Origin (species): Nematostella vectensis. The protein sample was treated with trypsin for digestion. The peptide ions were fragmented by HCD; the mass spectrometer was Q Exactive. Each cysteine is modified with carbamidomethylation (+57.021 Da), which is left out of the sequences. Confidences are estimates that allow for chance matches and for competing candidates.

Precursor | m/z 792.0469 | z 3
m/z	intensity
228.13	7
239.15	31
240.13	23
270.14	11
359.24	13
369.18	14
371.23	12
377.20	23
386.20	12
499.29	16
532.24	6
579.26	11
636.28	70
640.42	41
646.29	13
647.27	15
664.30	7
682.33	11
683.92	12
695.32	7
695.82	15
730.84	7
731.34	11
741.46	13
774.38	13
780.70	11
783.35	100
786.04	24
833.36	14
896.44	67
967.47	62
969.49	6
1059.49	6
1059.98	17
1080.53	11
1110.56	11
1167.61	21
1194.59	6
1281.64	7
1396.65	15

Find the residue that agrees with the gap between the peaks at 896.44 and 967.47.
Gap 71.03: alanine (A), residue mass 71.04.

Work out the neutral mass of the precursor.
2373.119 Da, which is the difference m/z − 1.00728 multiplied by 3.

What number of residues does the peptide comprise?
The peptide is 20 residues long.

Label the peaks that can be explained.
y(3) (377.20), y(5) (579.26), y(6) (636.28), y(7) (783.35), y(8) (896.44), y(9) (967.47), y(11) (1194.59), y(12) (1281.64), y(13) (1396.65), y(18)^2+ (1059.49), b(3) (386.20), b(5) (664.30), b(2)-H2O (239.15), b(2)-NH3 (240.13), b(3)-NH3 (369.18), b(4)-NH3 (532.24), b(5)-H2O (646.29), b(5)-NH3 (647.27), b(6)-NH3 (833.36), b(11)-H2O^2+ (695.32), b(11)-NH3^2+ (695.82), b(12)-H2O^2+ (730.84), b(12)-NH3^2+ (731.34), p-H2O^3+ (786.04), int(NL) (228.13)

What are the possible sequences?
QKEYDWKDSNLALFGSDTEK
Certainty: confident, 99%

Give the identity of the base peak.
The annotation at m/z 783.35 is y(7), which stands for the last 7 residues (FGSDTEK), charge 1+.

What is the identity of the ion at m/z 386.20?
m/z 386.20 represents b(3), namely the first 3 residues (QKE), charge 1+.